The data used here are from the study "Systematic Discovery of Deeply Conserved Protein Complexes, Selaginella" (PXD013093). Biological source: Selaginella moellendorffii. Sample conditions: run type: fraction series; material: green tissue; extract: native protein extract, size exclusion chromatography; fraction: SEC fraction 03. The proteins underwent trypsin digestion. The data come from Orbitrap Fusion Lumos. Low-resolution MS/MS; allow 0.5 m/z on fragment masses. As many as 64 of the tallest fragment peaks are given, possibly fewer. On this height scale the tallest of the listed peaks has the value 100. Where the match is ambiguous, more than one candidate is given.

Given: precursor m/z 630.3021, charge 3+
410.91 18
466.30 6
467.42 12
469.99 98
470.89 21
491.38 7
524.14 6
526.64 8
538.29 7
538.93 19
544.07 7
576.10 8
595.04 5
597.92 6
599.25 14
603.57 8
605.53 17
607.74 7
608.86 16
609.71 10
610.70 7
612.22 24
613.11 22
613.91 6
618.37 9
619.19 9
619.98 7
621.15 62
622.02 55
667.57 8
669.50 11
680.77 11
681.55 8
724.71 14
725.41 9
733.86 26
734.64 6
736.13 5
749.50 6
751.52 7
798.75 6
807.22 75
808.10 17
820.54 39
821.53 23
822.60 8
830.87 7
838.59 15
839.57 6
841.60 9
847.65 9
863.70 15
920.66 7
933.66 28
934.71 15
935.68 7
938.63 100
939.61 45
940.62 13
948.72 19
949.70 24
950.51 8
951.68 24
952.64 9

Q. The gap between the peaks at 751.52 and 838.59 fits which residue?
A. Gap of 87.07 observed, consistent with residue mass 87.03 for serine (S).

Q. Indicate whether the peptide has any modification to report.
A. Yes. What should be reported: oxidation on M3.

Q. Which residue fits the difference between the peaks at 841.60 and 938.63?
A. The residue matching the gap of 97.03 is proline (P), residue mass 97.05.

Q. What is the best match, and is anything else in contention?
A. YLM(ox)QQASIPSSGHYYK
Chance of being right: 0.99

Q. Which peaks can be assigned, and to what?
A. 667.57 is y5, 841.60 is y7, 938.63 is y8, 469.99 is y8++, 526.64 is y9++, 605.53 is y11++, 669.50 is y12++, 807.22 is y14++, 751.52 is b6, 838.59 is b7, 951.68 is b8, 612.22 is b11++, 820.54 is b7-H2O, 821.53 is b7-H2O 13C, 839.57 is b7 13C, 939.61 is y8 13C, 952.64 is b8 13C

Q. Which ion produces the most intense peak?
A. The ion observed at m/z 938.63 is y8. It represents the last 8 residues (PSSGHYYK), charge 1+.

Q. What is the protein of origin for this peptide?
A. Ammonium transporter (SELMODRAFT_150679, D8RR82), residues 102 to 117.